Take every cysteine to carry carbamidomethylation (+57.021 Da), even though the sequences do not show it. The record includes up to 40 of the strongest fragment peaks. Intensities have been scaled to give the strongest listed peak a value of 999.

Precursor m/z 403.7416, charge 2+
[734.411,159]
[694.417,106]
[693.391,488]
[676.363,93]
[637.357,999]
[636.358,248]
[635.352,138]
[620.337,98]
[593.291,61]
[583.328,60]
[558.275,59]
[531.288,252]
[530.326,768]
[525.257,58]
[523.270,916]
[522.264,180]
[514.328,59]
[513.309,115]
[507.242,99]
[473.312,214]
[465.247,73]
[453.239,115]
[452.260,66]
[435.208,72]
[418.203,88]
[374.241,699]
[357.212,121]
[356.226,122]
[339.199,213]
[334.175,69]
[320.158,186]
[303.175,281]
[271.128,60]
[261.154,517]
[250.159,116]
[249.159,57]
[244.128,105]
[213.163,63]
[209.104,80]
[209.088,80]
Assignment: LYGVLNK
Conf.: secure, 99%
PTMs: none | Elemental formula: C38H63N9O10 | Calculated mass: 805.4698 Da | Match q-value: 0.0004 | From protein: Glutathione S-transferase (CCNA_02516, A0A0H3CAQ4) | Protein positions: 148-154 | Observed mass: 805.469 Da
Peak labels: 261.15: y2 | 374.24: y3 | 473.31: y4 | 530.33: y5 | 693.39: y6 | 334.18: b3 | 244.13: y2-NH3 | 356.23: y3-H2O | 357.21: y3-NH3 | 513.31: y5-NH3 | 676.36: y6-NH3 | 249.16: a2 | 320.16: internal-YGV

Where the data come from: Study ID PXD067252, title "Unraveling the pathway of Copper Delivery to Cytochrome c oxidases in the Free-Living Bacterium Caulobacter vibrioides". The sample comes from Caulobacter vibrioides NA1000. Sample details: strain: NA1000; material: whole cells. Proteins were cut into peptides with trypsin. The peptides were measured on timsTOF Pro.